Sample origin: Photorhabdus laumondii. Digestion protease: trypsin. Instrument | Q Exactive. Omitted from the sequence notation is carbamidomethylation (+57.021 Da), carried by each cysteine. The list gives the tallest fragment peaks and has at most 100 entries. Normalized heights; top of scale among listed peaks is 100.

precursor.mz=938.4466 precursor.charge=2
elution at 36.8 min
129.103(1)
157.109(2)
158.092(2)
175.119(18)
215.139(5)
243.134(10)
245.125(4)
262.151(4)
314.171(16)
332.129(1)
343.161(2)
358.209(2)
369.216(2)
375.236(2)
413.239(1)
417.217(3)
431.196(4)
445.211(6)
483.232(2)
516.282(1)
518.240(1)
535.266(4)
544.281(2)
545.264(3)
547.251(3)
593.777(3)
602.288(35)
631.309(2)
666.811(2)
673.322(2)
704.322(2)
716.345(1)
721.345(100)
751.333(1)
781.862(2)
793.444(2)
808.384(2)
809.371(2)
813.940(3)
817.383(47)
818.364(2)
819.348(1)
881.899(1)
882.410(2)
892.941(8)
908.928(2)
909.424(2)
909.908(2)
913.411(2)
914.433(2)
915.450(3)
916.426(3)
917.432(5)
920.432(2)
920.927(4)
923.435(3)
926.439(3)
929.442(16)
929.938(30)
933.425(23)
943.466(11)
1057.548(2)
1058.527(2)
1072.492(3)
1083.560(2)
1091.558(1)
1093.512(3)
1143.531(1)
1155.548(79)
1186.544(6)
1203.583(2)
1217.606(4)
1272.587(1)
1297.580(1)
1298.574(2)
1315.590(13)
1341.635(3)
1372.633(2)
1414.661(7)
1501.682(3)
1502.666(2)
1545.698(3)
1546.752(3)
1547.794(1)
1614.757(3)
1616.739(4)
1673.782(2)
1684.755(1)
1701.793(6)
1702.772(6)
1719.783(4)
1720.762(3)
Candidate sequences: {"IEAMVENRPDWCISR": "very high"}
Modifications: only the fixed ones
Elemental formula: C79H126N24O25S2
Error: +1.0 ppm
Cleavages seen: 13 of 14
Protein's organism: Photorhabdus laumondii
Measured neutral mass: 1874.879 Da
Annotation: 721.35 y(5), 1155.55 b(10), 817.38 y(13)++, 602.29 y(9)++, 929.94 prec-NH3++, 933.43 y(7), 175.12 y(1), 314.17 b(3), 929.44 prec-H2O++, 1315.59 y(10)-NH3, 943.47 b(8), 243.13 b(2), 1414.66 y(11)-NH3, 445.21 b(4), 1186.54 y(9)-NH3, 215.14 a(2), 262.15 y(2), 1616.74 y(13)-NH3, 245.13 y(2)-NH3, 535.27 y(4), 431.20 EAMV internal, 1072.49 y(8)-NH3, 1545.70 y(12)-NH3, 1341.64 b(11), 593.78 y(9)-NH3++, 926.44 b(8)-NH3, 417.22 a(4), 545.26 y(8)++, 375.24 y(3), 544.28 b(5), 666.81 y(10)++, 343.16 VEN internal, 158.09 y(1)-NH3, 882.41 y(14)++ 13C, 483.23 NRPD internal, 781.86 y(12)++, 808.38 y(13)-H2O++, 818.36 y(6)-H2O, 157.11 y(1)-H2O, 358.21 y(3)-NH3, 704.32 y(5)-NH3, 673.32 b(6), 751.33 b(12)++, 518.24 y(4)-NH3, 516.28 a(5), 881.90 y(14)++, 332.13 EAM internal, 819.35 y(6)-NH3, 1684.76 b(14)-NH3, 716.35 y(11)++